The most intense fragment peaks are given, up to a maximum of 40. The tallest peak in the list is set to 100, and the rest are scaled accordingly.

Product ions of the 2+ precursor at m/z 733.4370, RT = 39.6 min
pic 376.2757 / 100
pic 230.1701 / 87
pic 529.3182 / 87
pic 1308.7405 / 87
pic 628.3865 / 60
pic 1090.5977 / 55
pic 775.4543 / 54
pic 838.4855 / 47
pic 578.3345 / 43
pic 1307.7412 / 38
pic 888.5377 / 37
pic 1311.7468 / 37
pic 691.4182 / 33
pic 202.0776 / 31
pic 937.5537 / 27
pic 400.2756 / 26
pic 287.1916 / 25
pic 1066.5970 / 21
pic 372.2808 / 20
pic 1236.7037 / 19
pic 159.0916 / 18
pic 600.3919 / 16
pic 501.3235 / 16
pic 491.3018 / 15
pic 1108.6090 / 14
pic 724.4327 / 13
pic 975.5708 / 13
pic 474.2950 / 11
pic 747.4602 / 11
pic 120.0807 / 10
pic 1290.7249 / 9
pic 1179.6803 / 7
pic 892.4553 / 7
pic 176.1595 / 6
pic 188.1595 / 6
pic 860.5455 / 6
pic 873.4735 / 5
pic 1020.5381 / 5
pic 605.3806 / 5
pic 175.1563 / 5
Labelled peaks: 376.2757 = y1 | 230.1701 = whole tag | 529.3182 = b3 | 628.3865 = b4 | 1090.5977 = b8 | 775.4543 = b5 | 838.4855 = y5 | 578.3345 = y3 | 888.5377 = b6 | 691.4182 = y4 | 937.5537 = y6 | 400.2756 = b2 | 287.1916 = b1 | 1066.5970 = y7 | 372.2808 = a2 | 600.3919 = a4 | 501.3235 = a3 | 491.3018 = y2 | 724.4327 = p-H2O++ | 975.5708 = b7 | 747.4602 = a5 | 120.0807 = immonium F | 1179.6803 = y8 | 860.5455 = a6
Possible peptides:
  (tmt)-GLEVFLSDK(tmt) (99%)
Mods: a TMT 6/10/11-plex tag on the N-terminus and a TMT 6/10/11-plex tag on K9; Explained intensity: 73%; Cleavages seen: 8 of 8; From protein: UDP-N-acetylmuramoylalanine--D-glutamate ligase (murD, A0A0N1KSL8); Residues: 23-31; Precursor neutral mass: 1464.859 Da; Residues the ladder does not order: none
Apparently also in the isolation window: (tmt)-MLPNTSFWVDGDTQK(tmt) (3+), giving 474.2950 = b2 | 605.3806 = y3 | 873.4735 = b6 | 892.4553 = y6 | 1020.5381 = b7

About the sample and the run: Taxonomy: Chryseobacterium sp. P567. Experimental condition: strain: WX1; material: cells; time: 24 h; medium: doxycycline degradation medium. Protease for the digest: trypsin. Peptides were fragmented with HCD and the spectra were recorded on Orbitrap Exploris 480.